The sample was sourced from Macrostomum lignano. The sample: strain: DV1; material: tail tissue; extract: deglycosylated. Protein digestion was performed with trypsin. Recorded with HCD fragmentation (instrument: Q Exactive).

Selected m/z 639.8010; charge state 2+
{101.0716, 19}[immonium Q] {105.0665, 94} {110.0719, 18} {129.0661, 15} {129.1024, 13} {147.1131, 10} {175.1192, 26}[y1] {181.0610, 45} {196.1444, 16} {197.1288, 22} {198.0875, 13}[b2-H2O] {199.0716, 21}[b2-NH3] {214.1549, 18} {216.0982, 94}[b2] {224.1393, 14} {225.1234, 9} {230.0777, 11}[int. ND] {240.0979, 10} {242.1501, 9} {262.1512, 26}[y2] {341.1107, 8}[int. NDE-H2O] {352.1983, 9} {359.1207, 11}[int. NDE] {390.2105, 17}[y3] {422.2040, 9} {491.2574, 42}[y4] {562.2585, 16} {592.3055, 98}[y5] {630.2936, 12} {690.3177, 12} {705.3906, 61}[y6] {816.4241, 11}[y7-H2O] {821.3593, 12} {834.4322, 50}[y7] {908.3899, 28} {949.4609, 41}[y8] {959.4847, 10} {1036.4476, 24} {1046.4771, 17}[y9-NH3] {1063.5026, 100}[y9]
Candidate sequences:
1. SQNDELTTQSR [firm]
Elemental formula: C49H83N17O23 | Theoretical neutral mass: 1277.5848 Da | Share of listed intensity explained: 61% | Cleavages seen: 9 of 10 | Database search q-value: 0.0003 | Order not shown by the fragments: S1-Q2